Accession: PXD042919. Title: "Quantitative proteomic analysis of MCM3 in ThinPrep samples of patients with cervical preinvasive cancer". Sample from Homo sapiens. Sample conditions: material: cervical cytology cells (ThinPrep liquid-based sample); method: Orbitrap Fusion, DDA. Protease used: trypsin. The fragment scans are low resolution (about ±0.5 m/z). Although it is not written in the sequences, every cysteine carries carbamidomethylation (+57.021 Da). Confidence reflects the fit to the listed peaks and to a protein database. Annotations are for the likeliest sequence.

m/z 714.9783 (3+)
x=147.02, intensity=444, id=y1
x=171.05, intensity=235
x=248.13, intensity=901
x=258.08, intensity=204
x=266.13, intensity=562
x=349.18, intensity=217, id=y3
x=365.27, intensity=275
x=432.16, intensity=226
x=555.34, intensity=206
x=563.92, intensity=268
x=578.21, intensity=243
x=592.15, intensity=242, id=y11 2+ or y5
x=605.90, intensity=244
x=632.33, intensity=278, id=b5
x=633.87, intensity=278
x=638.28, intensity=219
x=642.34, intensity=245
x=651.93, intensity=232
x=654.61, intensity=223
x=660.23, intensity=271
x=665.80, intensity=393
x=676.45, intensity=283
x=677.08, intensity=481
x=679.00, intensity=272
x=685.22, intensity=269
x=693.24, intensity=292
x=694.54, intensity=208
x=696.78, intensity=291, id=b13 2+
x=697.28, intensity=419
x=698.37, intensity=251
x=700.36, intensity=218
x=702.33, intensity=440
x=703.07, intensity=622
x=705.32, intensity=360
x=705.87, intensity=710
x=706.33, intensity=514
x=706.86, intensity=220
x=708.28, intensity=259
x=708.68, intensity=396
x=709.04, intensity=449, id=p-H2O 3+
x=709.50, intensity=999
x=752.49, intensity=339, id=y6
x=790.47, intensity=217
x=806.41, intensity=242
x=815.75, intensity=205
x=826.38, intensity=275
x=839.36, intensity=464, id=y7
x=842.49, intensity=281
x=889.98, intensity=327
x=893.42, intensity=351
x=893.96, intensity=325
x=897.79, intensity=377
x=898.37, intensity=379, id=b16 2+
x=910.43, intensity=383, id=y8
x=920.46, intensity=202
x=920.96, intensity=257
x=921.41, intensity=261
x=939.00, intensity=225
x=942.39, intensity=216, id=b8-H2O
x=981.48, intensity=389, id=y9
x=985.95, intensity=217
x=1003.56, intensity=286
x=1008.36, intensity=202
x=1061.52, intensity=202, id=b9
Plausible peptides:
- DDCLQRDGTTAASCKDMAK (prob. 99%)
Mods: only the fixed ones
Elemental formula: C82H139N27O34S3
Share of listed intensity explained: 20%
Backbone bonds with an ion: 8 of 18
Source protein: Mucin-5B (MUC5B, Q9HC84)